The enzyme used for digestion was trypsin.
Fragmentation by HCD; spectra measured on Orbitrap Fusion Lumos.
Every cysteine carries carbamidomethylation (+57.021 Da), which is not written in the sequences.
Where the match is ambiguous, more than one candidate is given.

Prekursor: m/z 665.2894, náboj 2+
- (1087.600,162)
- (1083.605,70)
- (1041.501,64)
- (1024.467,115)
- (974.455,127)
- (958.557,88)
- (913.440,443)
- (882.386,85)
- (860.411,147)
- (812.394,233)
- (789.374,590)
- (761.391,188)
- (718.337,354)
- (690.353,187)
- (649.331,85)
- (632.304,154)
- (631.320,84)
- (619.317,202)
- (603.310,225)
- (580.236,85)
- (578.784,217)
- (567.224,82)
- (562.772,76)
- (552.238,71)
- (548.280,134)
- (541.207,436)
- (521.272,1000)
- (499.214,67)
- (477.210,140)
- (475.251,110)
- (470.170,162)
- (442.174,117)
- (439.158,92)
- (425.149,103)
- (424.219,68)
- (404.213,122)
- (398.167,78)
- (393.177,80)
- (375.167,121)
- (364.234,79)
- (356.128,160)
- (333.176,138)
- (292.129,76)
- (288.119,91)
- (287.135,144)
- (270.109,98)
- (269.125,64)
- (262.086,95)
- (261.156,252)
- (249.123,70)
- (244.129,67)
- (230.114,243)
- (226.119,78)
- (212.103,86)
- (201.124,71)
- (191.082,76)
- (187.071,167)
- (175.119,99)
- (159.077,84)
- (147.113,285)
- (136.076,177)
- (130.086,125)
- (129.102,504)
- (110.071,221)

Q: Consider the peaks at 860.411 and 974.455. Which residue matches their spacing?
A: The separation is 114.044, consistent with asparagine (N) at residue mass 114.043.

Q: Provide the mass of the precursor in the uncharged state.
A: Taking the proton mass 1.00728 off the m/z and then multiplying by 2 gives 1328.564 Da.

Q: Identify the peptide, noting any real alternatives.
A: (pyro)-QPM(ox)NAADGAAAGEK - confident, 99%

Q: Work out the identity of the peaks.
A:
m/z 789.374: y9
m/z 129.102: y1-H2O
m/z 541.207: b5
m/z 718.337: y8
m/z 147.113: y1
m/z 603.310: y7
m/z 470.170: b4
m/z 356.128: b3
m/z 860.411: y10
m/z 477.210: b5-CH4SO
m/z 333.176: y3
m/z 974.455: y11
m/z 130.086: y1-NH3
m/z 404.213: y4
m/z 442.174: a4
m/z 475.251: y5
m/z 191.082: b2-H2O
m/z 292.129: b3-CH4SO
m/z 552.238: y12-H2O^2+
Looks chimeric with: ADTQTYQPYNK, charge 2, m/z 664.81; its peaks: b2 187.071, y2 261.156, b3 288.119, y3 424.219, y4 521.272, y5 649.331, y6 812.394, y7 913.440, y8 1041.501